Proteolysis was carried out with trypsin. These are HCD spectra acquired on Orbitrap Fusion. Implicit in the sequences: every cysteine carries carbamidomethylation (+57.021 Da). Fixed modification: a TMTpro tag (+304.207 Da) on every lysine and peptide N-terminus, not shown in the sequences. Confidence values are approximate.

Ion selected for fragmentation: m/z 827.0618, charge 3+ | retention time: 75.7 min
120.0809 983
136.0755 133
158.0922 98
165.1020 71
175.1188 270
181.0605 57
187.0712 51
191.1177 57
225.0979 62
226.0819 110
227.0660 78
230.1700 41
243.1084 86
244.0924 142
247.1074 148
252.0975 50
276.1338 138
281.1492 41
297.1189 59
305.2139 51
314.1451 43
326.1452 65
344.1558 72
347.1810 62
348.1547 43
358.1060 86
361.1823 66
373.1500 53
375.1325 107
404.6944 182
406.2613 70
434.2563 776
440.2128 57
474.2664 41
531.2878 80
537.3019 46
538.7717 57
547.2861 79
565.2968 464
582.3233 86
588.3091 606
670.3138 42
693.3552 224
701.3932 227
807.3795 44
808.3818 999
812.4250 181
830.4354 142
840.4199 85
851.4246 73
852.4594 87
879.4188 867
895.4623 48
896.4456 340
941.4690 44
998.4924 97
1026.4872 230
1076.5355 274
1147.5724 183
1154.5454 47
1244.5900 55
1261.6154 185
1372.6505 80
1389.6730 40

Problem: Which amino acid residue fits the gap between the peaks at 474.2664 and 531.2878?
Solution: Subtraction gives 57.0214, which matches the residue mass of glycine (G) (57.0215).

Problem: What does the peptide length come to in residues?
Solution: The peptide has 19 residues.

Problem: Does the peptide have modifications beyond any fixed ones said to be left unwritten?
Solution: Yes, oxidation on M11.

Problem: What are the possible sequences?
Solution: {"EMQDAFQNAYM(+15.99)ELGGLGER": "90%"}

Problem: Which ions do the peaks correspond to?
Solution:
808.38	b4
120.08	F immonium
879.42	b5
434.26	b1
588.31	y6
565.30	b2
1076.54	y10-CH4SO
175.12	y1
1026.49	b6
701.39	y7
693.36	b3
1261.62	y12-CH4SO
1147.57	y11-CH4SO
812.43	y8-H2O
244.09	internal QD
830.44	y8
276.13	internal FQ
136.08	Y immonium
375.13	internal MQD
158.09	y1-NH3
998.49	a6
243.11	internal QN
531.29	y5
547.29	b2-H2O
851.42	a5
344.16	y3-NH3
406.26	a1
361.18	y3
187.07	internal DA
305.21	intact tag
1154.55	b7
537.30	a2
314.15	internal QNA
474.27	y4
1389.67	y13-CH4SO

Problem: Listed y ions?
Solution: y1, y3, y4, y5, y6, y7 and y8.

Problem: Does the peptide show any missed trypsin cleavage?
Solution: No missed cleavages.

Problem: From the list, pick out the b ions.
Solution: b1, b2, b3, b4, b5, b6 and b7.

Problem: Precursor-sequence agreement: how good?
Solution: Computed m/z 827.0566, giving +6.3 ppm error.